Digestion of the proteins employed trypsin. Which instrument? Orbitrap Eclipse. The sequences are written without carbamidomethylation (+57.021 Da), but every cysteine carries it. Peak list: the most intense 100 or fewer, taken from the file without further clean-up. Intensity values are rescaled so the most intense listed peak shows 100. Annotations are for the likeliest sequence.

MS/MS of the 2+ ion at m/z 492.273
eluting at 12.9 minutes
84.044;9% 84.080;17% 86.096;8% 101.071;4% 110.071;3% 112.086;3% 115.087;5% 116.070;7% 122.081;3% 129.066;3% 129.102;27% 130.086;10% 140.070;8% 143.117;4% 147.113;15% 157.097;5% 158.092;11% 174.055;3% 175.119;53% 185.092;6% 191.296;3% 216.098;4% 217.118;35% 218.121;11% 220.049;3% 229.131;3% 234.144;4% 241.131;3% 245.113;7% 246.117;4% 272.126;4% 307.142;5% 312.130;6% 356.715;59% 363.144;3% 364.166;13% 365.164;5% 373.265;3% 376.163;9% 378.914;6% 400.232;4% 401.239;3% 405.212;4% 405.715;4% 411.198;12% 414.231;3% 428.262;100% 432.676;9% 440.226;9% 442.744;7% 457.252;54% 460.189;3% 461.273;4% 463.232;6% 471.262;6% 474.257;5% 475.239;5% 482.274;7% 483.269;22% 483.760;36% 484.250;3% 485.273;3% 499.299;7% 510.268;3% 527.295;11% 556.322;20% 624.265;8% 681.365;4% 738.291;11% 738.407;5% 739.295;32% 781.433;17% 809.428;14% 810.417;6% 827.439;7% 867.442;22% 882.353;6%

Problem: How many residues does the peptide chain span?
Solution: 10 residues.

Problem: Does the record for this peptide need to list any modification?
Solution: No modification to report.

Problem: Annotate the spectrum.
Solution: {"356.72": "y7 2+", "457.25": "y5", "175.12": "y1", "483.76": "p-NH3 2+", "129.10": "a2", "483.27": "p-H2O 2+", "867.44": "y9-NH3", "556.32": "y6", "781.43": "a9", "809.43": "b9", "411.20": "b4-NH3", "158.09": "y1-NH3", "527.30": "b5", "440.23": "y5-NH3", "442.74": "y9 2+", "827.44": "y8", "499.30": "a5", "810.42": "y8-NH3", "157.10": "b2", "405.72": "y8-NH3 2+", "681.37": "b7", "272.13": "b3", "405.21": "b9 2+", "101.07": "int(GA-CO)", "229.13": "y5 2+", "510.27": "b5-NH3", "129.07": "int(GA)", "414.23": "y8 2+", "112.09": "immonium R-NH3"}

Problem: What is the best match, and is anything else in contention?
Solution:
1. VGDRVPGGAR, 0.99